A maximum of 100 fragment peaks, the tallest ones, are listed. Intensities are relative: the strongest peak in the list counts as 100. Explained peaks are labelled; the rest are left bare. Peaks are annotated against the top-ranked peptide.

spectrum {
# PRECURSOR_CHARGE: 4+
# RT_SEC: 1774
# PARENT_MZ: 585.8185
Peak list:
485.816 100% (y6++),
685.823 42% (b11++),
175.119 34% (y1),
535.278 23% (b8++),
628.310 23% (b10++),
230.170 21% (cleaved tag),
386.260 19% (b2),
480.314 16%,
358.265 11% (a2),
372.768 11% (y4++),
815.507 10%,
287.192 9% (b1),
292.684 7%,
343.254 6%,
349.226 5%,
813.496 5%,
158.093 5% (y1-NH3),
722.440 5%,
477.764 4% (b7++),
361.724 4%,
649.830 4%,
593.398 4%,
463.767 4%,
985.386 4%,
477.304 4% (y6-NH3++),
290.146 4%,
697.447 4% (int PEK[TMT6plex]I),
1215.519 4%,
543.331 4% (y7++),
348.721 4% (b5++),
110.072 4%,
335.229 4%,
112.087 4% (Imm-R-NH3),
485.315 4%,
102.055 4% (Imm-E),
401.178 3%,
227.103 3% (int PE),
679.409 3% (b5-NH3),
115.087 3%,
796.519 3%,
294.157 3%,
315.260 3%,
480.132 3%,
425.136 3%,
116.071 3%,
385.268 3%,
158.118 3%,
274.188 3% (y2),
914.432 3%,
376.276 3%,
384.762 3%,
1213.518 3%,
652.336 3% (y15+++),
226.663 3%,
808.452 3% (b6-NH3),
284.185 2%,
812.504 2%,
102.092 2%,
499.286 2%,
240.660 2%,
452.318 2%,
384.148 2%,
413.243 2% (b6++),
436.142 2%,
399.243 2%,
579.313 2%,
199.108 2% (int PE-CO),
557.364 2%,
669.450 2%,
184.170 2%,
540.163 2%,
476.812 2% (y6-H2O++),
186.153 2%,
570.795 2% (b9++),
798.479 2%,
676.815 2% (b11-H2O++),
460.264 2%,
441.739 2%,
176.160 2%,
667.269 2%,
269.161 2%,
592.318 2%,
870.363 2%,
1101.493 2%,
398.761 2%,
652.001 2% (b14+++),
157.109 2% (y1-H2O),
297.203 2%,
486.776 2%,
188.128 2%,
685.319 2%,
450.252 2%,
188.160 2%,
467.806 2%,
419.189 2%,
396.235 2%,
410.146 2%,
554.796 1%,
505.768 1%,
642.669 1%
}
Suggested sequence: [TMT6plex]-GVPGREEDADDPEK[TMT6plex]IVR [confident]
Calculated mass: 2339.2487 Da
Matched intensity: 63%
From protein: Ryanodine receptor 1 (Ryr1, E9PZQ0)
Neutral mass: 2339.245 Da
Order not fixed by the main ion series: P3-R5, P12-E13

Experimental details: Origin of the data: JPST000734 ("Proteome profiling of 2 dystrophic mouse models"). Organism(s): Mus musculus. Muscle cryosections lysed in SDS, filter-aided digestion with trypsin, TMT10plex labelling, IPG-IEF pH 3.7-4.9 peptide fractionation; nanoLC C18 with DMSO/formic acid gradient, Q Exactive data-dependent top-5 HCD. The peptides come from proteins digested with trypsin. These are HCD spectra acquired on Q Exactive.